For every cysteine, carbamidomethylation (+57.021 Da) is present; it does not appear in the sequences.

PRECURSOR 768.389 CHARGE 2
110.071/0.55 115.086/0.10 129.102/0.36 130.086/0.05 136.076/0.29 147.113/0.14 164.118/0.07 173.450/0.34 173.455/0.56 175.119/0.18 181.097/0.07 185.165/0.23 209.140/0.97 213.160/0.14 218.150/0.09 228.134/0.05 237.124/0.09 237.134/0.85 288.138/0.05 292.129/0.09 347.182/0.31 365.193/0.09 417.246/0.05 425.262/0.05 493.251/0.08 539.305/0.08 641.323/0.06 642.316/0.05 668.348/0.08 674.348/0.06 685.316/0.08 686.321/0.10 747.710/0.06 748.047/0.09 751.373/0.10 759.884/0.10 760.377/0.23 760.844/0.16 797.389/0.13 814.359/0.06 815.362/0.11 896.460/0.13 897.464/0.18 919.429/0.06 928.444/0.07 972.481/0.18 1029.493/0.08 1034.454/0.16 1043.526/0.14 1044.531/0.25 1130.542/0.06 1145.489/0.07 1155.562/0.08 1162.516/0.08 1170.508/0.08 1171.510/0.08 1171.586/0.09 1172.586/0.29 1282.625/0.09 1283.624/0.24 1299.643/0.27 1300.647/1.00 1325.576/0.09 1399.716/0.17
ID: HVQQFVEENHLR, probability 0.99
PTMs: none | Calculated monoisotopic mass: 1534.7641 Da | Intensity explained: 36% | Residues whose order the peaks leave open: H1-V2, H10-L11
What each peak is: 209.140 a2; 237.134 b2; 110.071 imm H; 347.182 b3-H2O; 1299.643 y10; 175.119 y1; 1043.526 y8; 797.389 y6; 896.460 y7; 1282.625 y10-NH3; 1171.586 y9; 365.193 b3; 668.348 y5; 493.251 b4; 539.305 y4; 641.323 y10-H2O 2+; 425.262 y3
Probable second peptide in the scan: VIYQDNMQEAAQK/2 at m/z 769.37, with 147.113 y1; 213.160 b2; 417.246 y4; 674.348 y6; 919.429 y8; 1034.454 y9; 1162.516 y10; 1325.576 y11

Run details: The study covers Sulfurospirillum multivorans and Sulfurospirillum cavolei NBRC 109482. Sample conditions: material: cells; extract: crude extract, short SDS gel cleanup. Protein digestion was performed with trypsin. Instrument and fragmentation method: Orbitrap Fusion, HCD.